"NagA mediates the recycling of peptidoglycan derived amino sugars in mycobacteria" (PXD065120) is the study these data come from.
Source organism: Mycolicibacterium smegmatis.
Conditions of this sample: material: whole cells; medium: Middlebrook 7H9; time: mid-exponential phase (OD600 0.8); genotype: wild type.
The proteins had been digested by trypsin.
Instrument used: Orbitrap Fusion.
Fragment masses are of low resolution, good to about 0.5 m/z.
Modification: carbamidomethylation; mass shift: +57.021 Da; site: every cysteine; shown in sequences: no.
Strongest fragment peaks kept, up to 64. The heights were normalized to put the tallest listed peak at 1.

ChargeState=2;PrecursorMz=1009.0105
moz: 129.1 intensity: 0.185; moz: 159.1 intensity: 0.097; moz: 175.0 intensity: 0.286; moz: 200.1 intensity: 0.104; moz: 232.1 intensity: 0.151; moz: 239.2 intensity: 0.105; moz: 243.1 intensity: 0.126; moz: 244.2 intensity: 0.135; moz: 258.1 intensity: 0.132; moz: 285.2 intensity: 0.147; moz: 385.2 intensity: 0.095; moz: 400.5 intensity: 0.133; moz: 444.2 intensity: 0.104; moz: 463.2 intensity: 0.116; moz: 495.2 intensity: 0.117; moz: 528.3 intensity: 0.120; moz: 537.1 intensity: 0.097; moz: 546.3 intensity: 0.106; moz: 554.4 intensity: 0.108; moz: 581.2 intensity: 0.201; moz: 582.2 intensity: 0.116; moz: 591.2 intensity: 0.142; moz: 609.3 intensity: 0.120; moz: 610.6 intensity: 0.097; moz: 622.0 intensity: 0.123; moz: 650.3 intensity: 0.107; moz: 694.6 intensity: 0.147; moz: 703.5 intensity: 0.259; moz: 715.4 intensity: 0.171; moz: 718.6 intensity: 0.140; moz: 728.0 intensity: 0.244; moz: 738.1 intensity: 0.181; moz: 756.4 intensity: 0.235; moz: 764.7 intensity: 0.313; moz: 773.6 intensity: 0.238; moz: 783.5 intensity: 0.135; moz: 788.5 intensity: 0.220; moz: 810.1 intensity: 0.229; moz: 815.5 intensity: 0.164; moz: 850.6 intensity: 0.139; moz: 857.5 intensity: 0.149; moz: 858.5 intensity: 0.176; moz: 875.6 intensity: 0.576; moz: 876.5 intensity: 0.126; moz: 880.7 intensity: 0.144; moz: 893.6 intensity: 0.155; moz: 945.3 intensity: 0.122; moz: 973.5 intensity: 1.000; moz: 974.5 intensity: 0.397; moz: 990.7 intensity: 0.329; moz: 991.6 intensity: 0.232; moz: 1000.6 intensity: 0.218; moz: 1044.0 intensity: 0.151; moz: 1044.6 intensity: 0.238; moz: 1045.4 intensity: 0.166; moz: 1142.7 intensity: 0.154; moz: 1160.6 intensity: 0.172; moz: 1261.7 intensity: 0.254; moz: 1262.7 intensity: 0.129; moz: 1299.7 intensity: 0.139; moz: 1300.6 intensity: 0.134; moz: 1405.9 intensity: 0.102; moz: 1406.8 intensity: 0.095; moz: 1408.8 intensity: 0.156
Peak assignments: 973.5 = y17++ or y8-NH3, 875.6 = y7, 990.7 = y8, 1261.7 = y11, 773.6 = y13++, 756.4 = b7, 991.6 = y8 isotope, 788.5 = y6, 129.1 = b2, 858.5 = y7-NH3, 1160.6 = y10, 1408.8 = y12, 1142.7 = b11 or y10-H2O, 857.5 = b8, 880.7 = y15++, 244.2 = y2, 258.1 = b3, 1262.7 = y11 isotope, 876.5 = y7 isotope, 945.3 = y16++, 528.3 = y4, 609.3 = b6, 444.2 = a5
ID: AGEITHFTGIDSPYQRPK
Confidence in the match: very strong
Precursor error: -0.0 ppm
Backbone bonds with an ion: 11 of 17
Protein: Multifunctional fusion protein (cysNC, A0R241)
Location: 573-590
Species: Mycolicibacterium smegmatis
Stretches of unproven order: A1-G2, I4-T5, G9-I10, P13-Y14, Q15-R16, P17-K18